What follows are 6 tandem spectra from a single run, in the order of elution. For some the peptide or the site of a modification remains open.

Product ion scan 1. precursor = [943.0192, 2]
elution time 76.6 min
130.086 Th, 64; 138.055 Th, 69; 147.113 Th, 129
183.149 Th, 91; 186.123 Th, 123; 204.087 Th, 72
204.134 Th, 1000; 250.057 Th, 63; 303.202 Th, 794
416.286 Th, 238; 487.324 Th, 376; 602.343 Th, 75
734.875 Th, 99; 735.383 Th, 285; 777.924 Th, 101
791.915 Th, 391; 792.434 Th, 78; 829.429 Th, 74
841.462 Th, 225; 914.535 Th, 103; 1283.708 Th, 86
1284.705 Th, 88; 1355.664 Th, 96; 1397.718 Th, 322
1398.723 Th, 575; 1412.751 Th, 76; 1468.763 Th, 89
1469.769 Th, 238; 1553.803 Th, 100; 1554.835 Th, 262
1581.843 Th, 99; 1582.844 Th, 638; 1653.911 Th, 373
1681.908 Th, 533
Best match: KVLMEGVRPSNADALVGK selected as M+1
Certainty: toss-up, 55%
Not ruled out: KVLMEGVRPSN[Deamidated]ADALVGK (long shot, 35%)
A deamidated peptide is hard to tell from a heavier isotope of the unmodified one.
Observed mass: 1884.024 Da (M+1 peak)
Labelled peaks (top candidate):
130.09,y1-NH3
147.11,y1
186.12,y2-H2O
204.13,y2
303.20,y3
416.29,y4
487.32,y5
602.34,y6
734.88,b14++
735.38,b14++ isotope
1283.71,y13
1284.71,y13 isotope
1397.72,b13
1398.72,b13 isotope
1412.75,y14
1468.76,b14
1469.77,b14 isotope
1581.84,b15
1582.84,b15 isotope

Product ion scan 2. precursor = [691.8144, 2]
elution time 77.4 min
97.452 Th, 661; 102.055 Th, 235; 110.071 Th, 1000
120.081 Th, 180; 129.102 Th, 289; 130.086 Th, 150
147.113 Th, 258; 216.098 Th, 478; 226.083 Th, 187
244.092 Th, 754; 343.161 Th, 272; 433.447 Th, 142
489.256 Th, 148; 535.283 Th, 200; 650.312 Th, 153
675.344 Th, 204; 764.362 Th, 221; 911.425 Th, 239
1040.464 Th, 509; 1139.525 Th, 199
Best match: NEVEFNN[Deamidated]GMTVK
Certainty: very likely, 95%
Not ruled out: nothing close
Modifications: deamidation on N7
Elemental formula: C58H91N15O22S
Observed mass: 1381.614 Da
Labelled peaks:
102.06,imm E
120.08,imm F
129.10,y1-H2O
130.09,y1-NH3
147.11,y1
216.10,a2
226.08,b2-H2O
244.09,b2
343.16,b3
535.28,y5
650.31,y6
764.36,y7
911.43,y8
1040.46,y9
1139.53,y10

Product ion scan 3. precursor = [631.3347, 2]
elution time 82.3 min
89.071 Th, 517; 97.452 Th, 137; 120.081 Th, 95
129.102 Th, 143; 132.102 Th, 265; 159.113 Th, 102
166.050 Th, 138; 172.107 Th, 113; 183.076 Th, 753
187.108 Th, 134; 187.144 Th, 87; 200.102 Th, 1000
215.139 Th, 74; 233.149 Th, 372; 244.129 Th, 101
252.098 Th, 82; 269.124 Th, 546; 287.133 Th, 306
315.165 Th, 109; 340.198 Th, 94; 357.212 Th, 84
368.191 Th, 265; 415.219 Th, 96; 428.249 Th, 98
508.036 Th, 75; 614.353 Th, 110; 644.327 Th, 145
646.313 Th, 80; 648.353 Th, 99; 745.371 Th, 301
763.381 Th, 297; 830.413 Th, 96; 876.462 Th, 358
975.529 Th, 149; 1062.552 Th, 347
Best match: AQSVIDKASETL
Certainty: near certain, 99%
Not ruled out: nothing close
Modifications: none
Elemental formula: C53H92N14O21
Observed mass: 1260.655 Da
Labelled peaks:
132.10,y1
159.11,internal SV-CO
172.11,a2
183.08,b2-NH3
187.11,internal SV
200.10,b2
215.14,y2-H2O
233.15,y2
244.13,internal DK
269.12,b3-H2O
287.13,b3
315.17,internal QSV
357.21,internal IDK
368.19,b4-H2O
415.22,internal SVID
428.25,internal QSVI
648.35,y6
745.37,y7-H2O
763.38,y7
876.46,y8
975.53,y9
1062.55,y10

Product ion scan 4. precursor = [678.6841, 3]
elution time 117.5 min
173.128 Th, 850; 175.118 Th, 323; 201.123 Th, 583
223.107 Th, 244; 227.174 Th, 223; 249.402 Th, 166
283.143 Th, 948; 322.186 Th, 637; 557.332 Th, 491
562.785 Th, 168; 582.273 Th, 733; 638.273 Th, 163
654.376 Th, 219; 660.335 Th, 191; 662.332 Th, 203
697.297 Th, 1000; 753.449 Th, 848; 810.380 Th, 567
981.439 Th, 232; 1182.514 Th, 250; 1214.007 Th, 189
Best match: SLLKDPVVSNGNLDMEFR
Certainty: near certain, 99%
Not ruled out: nothing close
Modifications: none
Elemental formula: C88H144N24O29S
Observed mass: 2033.030 Da
Labelled peaks:
173.13,a2
175.12,y1
201.12,b2
227.17,internal LL
322.19,y2
557.33,b5
582.27,y4
654.38,b6
697.30,y5
753.45,b7
810.38,y6
981.44,y8
1182.51,y10

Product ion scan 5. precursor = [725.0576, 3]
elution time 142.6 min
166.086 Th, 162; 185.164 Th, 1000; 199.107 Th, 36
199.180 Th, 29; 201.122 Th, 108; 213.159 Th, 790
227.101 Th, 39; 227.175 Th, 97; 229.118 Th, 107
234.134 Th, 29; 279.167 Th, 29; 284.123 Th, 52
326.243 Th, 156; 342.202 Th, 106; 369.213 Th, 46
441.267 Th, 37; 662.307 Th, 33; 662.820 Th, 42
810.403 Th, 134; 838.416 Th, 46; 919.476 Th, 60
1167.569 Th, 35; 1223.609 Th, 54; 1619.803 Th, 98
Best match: VLIVEPEGIKQEHTFSSLF
Certainty: very likely, 90%
Not ruled out: nothing close
Modifications: none
Elemental formula: C101H157N23O30
Observed mass: 2172.151 Da
Labelled peaks:
166.09,y1
185.16,a2
199.11,internal EP-CO
199.18,internal LI-CO
201.12,internal SL
213.16,b2
227.10,internal EP
227.18,internal LI
229.12,internal VE
279.17,y2
284.12,internal PEG
326.24,b3
342.20,internal IVE
810.40,y14++
838.42,y7
1223.61,y10
1619.80,y14

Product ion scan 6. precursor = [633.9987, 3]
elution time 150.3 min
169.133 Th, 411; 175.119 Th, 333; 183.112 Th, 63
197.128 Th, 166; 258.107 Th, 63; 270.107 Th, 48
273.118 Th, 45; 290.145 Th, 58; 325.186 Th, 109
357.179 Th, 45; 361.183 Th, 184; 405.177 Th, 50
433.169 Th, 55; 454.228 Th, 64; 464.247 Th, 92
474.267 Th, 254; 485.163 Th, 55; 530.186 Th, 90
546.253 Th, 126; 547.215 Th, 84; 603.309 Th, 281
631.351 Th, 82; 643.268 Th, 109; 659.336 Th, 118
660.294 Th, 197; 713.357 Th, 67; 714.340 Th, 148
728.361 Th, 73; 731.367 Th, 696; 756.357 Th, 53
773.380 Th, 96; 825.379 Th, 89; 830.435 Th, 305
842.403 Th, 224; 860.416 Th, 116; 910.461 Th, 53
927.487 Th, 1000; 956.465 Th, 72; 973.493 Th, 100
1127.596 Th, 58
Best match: NPN[Deamidated]GYLLSLPVQELADR
Certainty: very likely, 90%
Not ruled out: nothing close
Modifications: deamidation on N3
Elemental formula: C84H134N22O28
Observed mass: 1898.974 Da
Labelled peaks:
169.13,internal PV-CO
175.12,y1
197.13,internal PV
258.11,internal QE
270.11,internal PN[Deamidated]G
273.12,y2-NH3
290.15,y2
325.19,internal PVQ
357.18,y6-H2O++
361.18,y3
433.17,internal PN[Deamidated]GY
454.23,internal PVQE
464.25,y8++
474.27,y4
530.19,b5-NH3
546.25,internal PN[Deamidated]GYL
547.22,b5
603.31,y5
643.27,b6-NH3
659.34,internal PN[Deamidated]GYLL
660.29,b6
713.36,y6-H2O
714.34,y6-NH3
731.37,y6
756.36,b7-NH3
773.38,b7
830.44,y7
842.40,b8-H2O
860.42,b8
910.46,y8-NH3
927.49,y8
956.47,b9-NH3
973.49,b9
1127.60,y10

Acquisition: The peptides result from digestion with trypsin. The instrument was Q Exactive Plus.